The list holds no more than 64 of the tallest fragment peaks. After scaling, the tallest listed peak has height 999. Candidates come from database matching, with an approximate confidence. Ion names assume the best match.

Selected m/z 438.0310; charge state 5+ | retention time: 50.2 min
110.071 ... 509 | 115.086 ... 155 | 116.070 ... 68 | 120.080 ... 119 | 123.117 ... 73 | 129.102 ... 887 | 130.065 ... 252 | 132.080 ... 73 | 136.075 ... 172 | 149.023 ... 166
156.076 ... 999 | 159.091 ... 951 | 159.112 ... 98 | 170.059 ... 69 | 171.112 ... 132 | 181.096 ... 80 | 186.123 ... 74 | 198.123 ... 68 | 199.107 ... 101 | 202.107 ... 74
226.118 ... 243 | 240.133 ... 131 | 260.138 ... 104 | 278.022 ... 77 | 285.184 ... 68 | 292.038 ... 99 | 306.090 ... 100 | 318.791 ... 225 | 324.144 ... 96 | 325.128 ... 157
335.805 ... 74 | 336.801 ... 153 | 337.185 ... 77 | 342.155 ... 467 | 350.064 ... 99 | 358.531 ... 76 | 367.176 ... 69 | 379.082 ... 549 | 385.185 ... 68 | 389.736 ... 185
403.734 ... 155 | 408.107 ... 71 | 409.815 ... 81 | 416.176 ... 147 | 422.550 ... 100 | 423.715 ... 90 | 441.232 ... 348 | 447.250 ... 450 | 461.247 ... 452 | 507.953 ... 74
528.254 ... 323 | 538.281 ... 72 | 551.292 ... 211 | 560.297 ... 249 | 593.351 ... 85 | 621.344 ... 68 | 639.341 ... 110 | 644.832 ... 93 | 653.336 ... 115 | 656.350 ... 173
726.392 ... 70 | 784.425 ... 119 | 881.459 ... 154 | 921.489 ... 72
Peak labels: 156.076 [y1] | 342.155 [y2] | 528.254 [y4] | 656.350 [y5] | 881.459 [y7] | 422.550 [y10(3+)] | 416.176 [b4] | 784.425 [b7] | 921.489 [b8] | 461.247 [b8(2+)] | 560.297 [b10(2+)] | 653.336 [b11(2+)] | 324.144 [y2-H2O] | 551.292 [b10-H2O(2+)] | 171.112 [int. PT-CO] | 181.096 [int. PT-H2O] | 186.123 [int. GK] | 198.123 [int. PQ-CO] | 199.107 [int. PT] | 226.118 [int. PQ] | 367.176 [int. PTW-H2O] | 385.185 [int. PTW] | 726.392 [int. PQKSVW] | 110.071 [Imm-H] | 159.091 [Imm-W]
Possible peptides:
- DGKDVLRHPTWPQKSVWH: very high
PTMs: none; Theoretical neutral mass: 2185.1181 Da; Share of listed intensity explained: 50%; From protein: Collagen alpha-1(XVIII) chain (COL18A1, P39060); Neutral mass: 2185.119 Da; Residues the ladder does not order: D1-D4, V5-R7, P9-T10, P12-Q13, S15-V16

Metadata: The sample originates from Homo sapiens. HLA ligandomics of clear cell renal cell carcinoma tumors, paired non-tumor kidney tissue and benign tissues was used to find tumor-exclusive HLA-presented peptides. These were intersected with ccRCC-enriched pathway genes from transcriptomics to propose immunotherapy targets. Sample details: material: tumor tissue; clinical group: clear cell renal cell carcinoma; extract: HLA class II peptides (Tü39 and L243 immunoprecipitation). Proteolytic digestion was not part of the sample preparation. For these measurements the instrument was LTQ Orbitrap and fragmentation was done by HCD.